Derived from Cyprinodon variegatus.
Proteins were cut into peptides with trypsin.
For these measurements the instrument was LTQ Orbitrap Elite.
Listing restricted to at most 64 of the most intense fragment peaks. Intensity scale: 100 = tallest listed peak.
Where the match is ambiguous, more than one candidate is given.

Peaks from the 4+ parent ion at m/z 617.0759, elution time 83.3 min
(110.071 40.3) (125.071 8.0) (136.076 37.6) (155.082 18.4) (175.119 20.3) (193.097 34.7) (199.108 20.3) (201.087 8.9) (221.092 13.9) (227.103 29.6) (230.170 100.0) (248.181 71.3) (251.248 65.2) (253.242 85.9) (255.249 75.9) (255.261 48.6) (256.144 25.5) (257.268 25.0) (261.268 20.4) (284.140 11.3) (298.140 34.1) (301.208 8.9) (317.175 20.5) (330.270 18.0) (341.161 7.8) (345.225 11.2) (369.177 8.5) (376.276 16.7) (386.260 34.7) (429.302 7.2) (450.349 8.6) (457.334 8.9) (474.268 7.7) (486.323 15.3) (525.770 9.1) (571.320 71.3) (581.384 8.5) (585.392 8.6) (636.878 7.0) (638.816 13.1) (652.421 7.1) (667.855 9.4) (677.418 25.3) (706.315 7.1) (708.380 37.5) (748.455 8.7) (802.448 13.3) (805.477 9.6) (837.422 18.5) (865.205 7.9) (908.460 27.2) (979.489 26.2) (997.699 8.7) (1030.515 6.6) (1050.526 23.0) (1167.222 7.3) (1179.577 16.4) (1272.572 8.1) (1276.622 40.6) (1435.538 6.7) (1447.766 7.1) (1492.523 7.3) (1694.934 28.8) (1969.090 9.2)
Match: GYVK(tmt)AGPWTPEAAAEHPEAVR
ID confidence: very strong, 99%
Runners-up: none in contention
Elemental formula: C109[13C]4H170N29[15N]O32; Monoisotopic mass: 2464.2702 Da; Matched intensity: 46%; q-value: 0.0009
Assigned peaks: 110.071 H immonium, 136.076 Y immonium, 175.119 y1+, 193.097 a2+, 221.092 b2+, 230.170 whole tag, 298.140 int PEA, 341.161 int GPW, 345.225 y3+, 369.177 int PEAA, 474.268 y4+, 486.323 int K(tmt)AG, 525.770 y10++, 571.320 y5+, 585.392 int VK(tmt)AG, 638.816 y12++, 677.418 b4+, 708.380 y6+, 748.455 b5+, 805.477 b6+, 837.422 y7+, 908.460 y8+, 979.489 y9+, 1050.526 y10+, 1179.577 y11+, 1276.622 y12+